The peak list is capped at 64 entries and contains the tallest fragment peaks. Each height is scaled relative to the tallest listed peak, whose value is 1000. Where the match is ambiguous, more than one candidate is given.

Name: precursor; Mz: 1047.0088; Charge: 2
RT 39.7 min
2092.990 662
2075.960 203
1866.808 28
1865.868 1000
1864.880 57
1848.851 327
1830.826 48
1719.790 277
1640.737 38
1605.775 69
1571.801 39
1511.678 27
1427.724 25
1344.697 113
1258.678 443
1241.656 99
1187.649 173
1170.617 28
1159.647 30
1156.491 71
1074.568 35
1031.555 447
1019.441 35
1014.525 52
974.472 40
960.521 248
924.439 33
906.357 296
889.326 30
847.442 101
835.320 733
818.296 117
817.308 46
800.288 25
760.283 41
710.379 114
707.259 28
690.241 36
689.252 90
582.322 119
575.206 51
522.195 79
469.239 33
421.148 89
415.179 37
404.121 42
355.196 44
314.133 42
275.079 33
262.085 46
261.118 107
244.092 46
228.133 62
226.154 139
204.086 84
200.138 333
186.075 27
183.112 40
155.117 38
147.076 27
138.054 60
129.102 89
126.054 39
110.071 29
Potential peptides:
1) NIPKENIQHLAPTDTC[Carbamidomethyl]NQ | almost certain, 99%
PTMs: carbamidomethylation on C16; Calculated mass: 2092.0008 Da; Precursor mass error: +1.1 ppm; Backbone bonds with an ion: 11 of 17; Measured neutral mass: 2092.003 Da
Annotation: 110.071 (immonium H) | 147.076 (y1) | 200.138 (a2) | 226.154 (PK internal) | 228.133 (b2) | 244.092 (y2-NH3) | 261.118 (y2) | 262.085 (TC[Carbamidomethyl] internal) | 275.079 (C[Carbamidomethyl]N internal) | 314.133 (PTD internal) | 355.196 (PKE internal) | 404.121 (y3-NH3) | 415.179 (PTDT internal) | 421.148 (y3) | 469.239 (PKEN internal) | 522.195 (y4) | 575.206 (PTDTC[Carbamidomethyl] internal) | 582.322 (b5) | 689.252 (PTDTC[Carbamidomethyl]N internal) | 710.379 (PKENIQ internal) | 817.308 (y7-H2O) | 818.296 (y7-NH3) | 835.320 (y7) | 889.326 (y8-NH3) | 906.357 (y8) | 924.439 (y16-H2O++) | 1019.441 (y9) | 1074.568 (b9) | 1156.491 (y10) | 1159.647 (a10) | 1170.617 (b10-NH3) | 1187.649 (b10) | 1241.656 (b11-NH3) | 1258.678 (b11) | 1511.678 (y13) | 1571.801 (b14) | 1640.737 (y14) | 1848.851 (y16-NH3) | 1865.868 (y16) | 2092.990 (precursor)

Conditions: The sample was taken from Mus musculus. Was there a digestion step? No, the peptides were measured without protease treatment. Spectra were acquired on Q Exactive.